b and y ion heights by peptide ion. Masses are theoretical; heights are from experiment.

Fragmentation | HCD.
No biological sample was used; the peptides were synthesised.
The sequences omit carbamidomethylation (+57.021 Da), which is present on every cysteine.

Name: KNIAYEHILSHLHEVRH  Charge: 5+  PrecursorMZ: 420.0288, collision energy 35
156.077: 75 y1+
206.127: 25 y3++
243.145: 22 b2+
270.648: 32 y4++
312.178: 22 y2+
339.178: 65 y5++
356.229: 45 b3+
395.720: 35 y6++
411.246: 43 y3+
414.235: 25 y10+++
427.266: 12 b4+
428.719: 12 b7++
459.921: 40 y11+++
464.249: 25 y7++
485.261: 5 b8++
502.936: 5 y12+++
507.765: 32 y8++
540.289: 100 y4+
541.803: 2 b9++
557.290: 10 y13+++
564.307: 43 y9++
580.969: 18 y14+++
590.330: 8 b5+
620.849: 55 y10++
677.348: 75 y5+
689.379: 18 y11++
719.372: 8 b6+
753.900: 8 y12++
790.432: 35 y6+
856.431: 5 b7+
927.491: 8 y7+
1014.523: 10 y8+
1127.607: 8 y9+

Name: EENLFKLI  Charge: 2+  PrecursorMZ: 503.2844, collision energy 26
132.102: 74 y1+
259.092: 65 b2+
373.135: 17 b3+
373.281: 52 y3+
374.242: 25 y6++
437.737: 100 b7++
486.219: 19 b4+
520.349: 58 y4+
633.288: 94 b5+
747.476: 57 y6+
761.383: 15 b6+
874.467: 48 b7+

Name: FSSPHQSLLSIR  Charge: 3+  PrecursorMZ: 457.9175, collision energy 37
175.119: 53 y1+
288.203: 7 y2+
375.235: 33 y3+
477.280: 57 y8++
488.319: 37 y4+
525.806: 14 y9++
556.251: 2 b5+
569.322: 2 y10++
601.403: 23 y5+
612.838: 3 y11++
684.310: 2 b6+
688.435: 97 y6+
816.494: 100 y7+
953.553: 31 y8+
1050.605: 8 y9+

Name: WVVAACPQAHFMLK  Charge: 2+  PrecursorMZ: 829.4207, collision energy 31
147.113: 18 y1+
260.197: 12 y2+
286.155: 100 b2+
385.223: 26 b3+
391.237: 3 y3+
456.261: 13 b4+
486.260: 4 y8++
527.298: 10 b5+
538.306: 13 y4+
566.276: 9 y9++
601.794: 3 y10++
637.313: 4 y11++
675.365: 20 y5+
686.847: 9 y12++
746.402: 10 y6+
971.513: 73 y8+
1131.544: 33 y9+
1202.581: 30 y10+
1273.618: 36 y11+
1372.686: 34 y12+

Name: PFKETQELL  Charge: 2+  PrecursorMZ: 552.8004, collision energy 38
132.102: 100 y1+
245.128: 59 b2+
245.186: 71 y2+
302.160: 12 b5++
373.223: 55 b3+
430.711: 38 b7++
502.266: 58 b4+
603.314: 18 b5+
731.372: 56 b6+
860.415: 87 b7+

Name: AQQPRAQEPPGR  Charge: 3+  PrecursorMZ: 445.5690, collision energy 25
200.103: 21 b2+
213.627: 3 y4++
328.162: 5 b3+
329.193: 2 y3+
426.246: 14 y4+
455.746: 2 y8++
504.273: 71 y9++
555.289: 2 y5+
568.302: 100 y10++
632.331: 2 y11++